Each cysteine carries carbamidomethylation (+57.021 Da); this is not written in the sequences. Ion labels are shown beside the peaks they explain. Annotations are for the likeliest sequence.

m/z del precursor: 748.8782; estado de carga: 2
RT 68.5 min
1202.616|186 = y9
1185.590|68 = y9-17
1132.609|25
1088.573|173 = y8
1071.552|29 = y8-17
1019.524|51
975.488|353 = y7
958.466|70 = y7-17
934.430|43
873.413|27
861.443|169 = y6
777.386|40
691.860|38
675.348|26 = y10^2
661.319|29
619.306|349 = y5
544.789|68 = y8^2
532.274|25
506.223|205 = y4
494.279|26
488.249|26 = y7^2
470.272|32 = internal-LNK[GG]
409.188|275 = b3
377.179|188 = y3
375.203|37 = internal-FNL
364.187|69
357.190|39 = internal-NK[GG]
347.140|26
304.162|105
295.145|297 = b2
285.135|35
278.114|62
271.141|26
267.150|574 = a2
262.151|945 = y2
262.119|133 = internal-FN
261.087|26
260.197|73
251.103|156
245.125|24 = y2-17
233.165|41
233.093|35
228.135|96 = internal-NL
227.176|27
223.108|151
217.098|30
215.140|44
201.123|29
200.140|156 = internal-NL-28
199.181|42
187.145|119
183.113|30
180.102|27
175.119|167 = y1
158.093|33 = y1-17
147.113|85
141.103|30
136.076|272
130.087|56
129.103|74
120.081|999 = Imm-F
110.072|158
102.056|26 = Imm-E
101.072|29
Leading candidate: FFNLNK[GG]LEDSR [99%]
Modified residues: a diglycine remnant of ubiquitin on K6
Elemental formula: C66H101N19O21
Theoretical neutral mass: 1495.7419 Da
Precursor mass error: -0.1 ppm
Organism: Homo sapiens
Measured neutral mass: 1495.742 Da
Order not shown by the fragments: none

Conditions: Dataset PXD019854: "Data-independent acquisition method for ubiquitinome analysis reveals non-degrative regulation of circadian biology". The biological material was derived from Homo sapiens. Sample details: strain: U2OS; material: cells; treatment: MG132 (proteasome inhibitor); dose: 10 µM; time: 4 h; medium: DMEM with 10% fetal bovine serum; extract: diGly (K-ε-GG) antibody enrichment; fraction: pool P2. Protease: trypsin. MS instrument: Q Exactive | fragmentation: HCD.